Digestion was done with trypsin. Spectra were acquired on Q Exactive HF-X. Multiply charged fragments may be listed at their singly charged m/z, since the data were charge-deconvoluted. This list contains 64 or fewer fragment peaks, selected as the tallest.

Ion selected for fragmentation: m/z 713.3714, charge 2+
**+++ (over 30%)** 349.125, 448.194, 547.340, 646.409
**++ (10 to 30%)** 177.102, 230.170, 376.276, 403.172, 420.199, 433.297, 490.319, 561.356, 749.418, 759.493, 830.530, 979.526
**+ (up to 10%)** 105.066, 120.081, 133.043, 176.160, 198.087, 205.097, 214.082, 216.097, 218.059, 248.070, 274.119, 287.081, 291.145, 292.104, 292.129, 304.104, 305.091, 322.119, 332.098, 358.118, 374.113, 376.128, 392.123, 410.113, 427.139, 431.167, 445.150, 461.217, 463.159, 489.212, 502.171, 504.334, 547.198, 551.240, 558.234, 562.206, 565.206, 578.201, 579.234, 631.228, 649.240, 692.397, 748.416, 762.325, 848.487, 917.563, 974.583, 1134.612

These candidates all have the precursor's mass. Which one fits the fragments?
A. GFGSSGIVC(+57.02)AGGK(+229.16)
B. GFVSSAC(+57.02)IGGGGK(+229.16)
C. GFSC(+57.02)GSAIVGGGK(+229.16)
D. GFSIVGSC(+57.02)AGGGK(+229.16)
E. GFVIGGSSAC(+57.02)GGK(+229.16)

Option C. Per candidate, the matched b and y ions number 5 for A, 5 for B, 12 for C, 7 for D and 4 for E.

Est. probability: 0.99
Ion assignments:
Imm-F: 120.081
Imm-C(cam): 133.043
a2: 177.102
internal GSA-H2O: 198.087
b2: 205.097
internal GSA: 216.097
internal C(+57.02)G: 218.059
tag ion: 230.170
internal SC(+57.02): 248.070
b3-H2O: 274.119
internal SC(+57.02)G-H2O: 287.081
b3: 292.129
internal SC(+57.02)G: 305.091
internal C(+57.02)GSA: 376.128
y1: 376.276
internal SC(+57.02)GS: 392.123
y2: 433.297
y3: 490.319
y4: 547.340
b6-H2O: 578.201
y5: 646.409
b7-H2O: 649.240
y6: 759.493
b8-H2O: 762.325
y7: 830.530
y8: 917.563
y9: 974.583
y10: 1134.612